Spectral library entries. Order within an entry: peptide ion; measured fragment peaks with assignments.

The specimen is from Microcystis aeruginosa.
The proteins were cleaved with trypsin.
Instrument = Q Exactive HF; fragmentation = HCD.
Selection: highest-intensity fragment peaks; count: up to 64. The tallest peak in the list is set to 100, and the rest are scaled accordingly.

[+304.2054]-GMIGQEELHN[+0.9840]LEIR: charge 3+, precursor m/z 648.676
101.071 34 imm. Q
102.055 35 imm. E
110.071 100 imm. H
131.089 26
136.075 75
141.093 34
141.102 16
143.099 22
145.100 33
145.109 12
147.108 43
149.116 12
153.108 12
156.076 12
158.092 14 y1-NH3
159.103 15
160.088 34
161.110 14
162.094 15
163.097 30
163.110 15
166.101 22
175.119 62 y1
201.122 12
201.183 70
203.183 32
205.190 13
219.193 49
221.193 26
244.128 14
255.085 39
259.092 42
269.146 11
288.202 52 y2
292.128 13
305.208 40
362.230 29 b1
374.228 12
376.242 12
391.712 17 y6^2
404.276 20
418.293 22
440.275 15
451.315 70
493.271 40 b2
522.347 12
523.279 14
530.328 52 y4
566.336 21
606.355 20 b3
645.354 38 y5
663.361 12
672.390 11
677.361 18
706.893 14
742.422 16
742.913 14
766.453 14
770.467 16
776.422 31
782.411 19 y6
791.428 17 b5
803.442 13
1049.521 16 b7
P(correct): 99%

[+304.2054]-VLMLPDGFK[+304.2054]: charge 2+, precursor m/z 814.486
101.088 4
136.076 5
139.087 6
141.093 11
141.102 7
143.100 51
143.109 4
145.100 9
145.109 44
147.109 20
149.116 7
159.092 3
159.104 6
160.087 5
161.111 16
163.098 3
163.111 5
165.118 3
166.101 3
175.119 4
188.110 6
188.151 4
201.183 84
203.184 23
205.190 8
213.087 3 internal-PD
219.194 45
221.194 14
223.201 4
233.131 4
251.142 3
270.108 4 internal-PDG
299.178 3
304.229 9
305.211 31 intact tag
371.172 4
376.285 20 a1
389.181 6
403.276 5
404.279 100 b1
417.175 4 internal-PDGF
418.293 6
430.218 3
451.316 37 y1
489.368 7 a2
516.361 3
517.364 58 b2
563.283 4
598.386 3 y2
620.411 10 a3
631.291 3
647.405 3
648.404 55 b3
649.300 5
655.406 29 y3
733.500 6
761.488 24 b4
770.436 4 y4
867.486 34 y5
973.561 4 b6
980.568 6 y6
1111.599 3
1224.698 6 y8
1323.769 8
P(correct): 99%

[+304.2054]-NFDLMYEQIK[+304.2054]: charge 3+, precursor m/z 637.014
101.071 17 imm. Q
102.055 14 imm. E
104.053 25 imm. M
129.066 9
129.102 7
136.076 100 imm. Y
139.087 8
141.093 14
141.103 7
143.100 22
145.100 15
145.110 18
147.077 5
147.109 19
149.117 9
153.109 6
159.104 6
161.111 7
163.111 5
166.101 5
175.087 5
175.119 14
188.111 5
197.128 6
200.103 5
201.183 64
203.184 28
205.190 13
215.121 6
219.193 46
221.194 18
223.200 11
233.131 7
240.098 9
265.118 10
267.116 6
293.113 10
305.209 18 intact tag
331.211 13
376.246 7
404.277 6
418.295 7
419.253 16 b1
434.249 6
451.315 91 y1
452.325 14
477.296 6
508.338 7
562.348 6
564.400 18 y2
566.323 6 b2
579.374 5
590.380 13
661.414 8
675.433 7 y3-NH3
681.348 56 b3
751.421 5
766.439 6 a4
789.473 28
794.432 40 b4
897.479 5 a5
902.558 9
925.473 25 b5
969.500 5
P(correct): 99%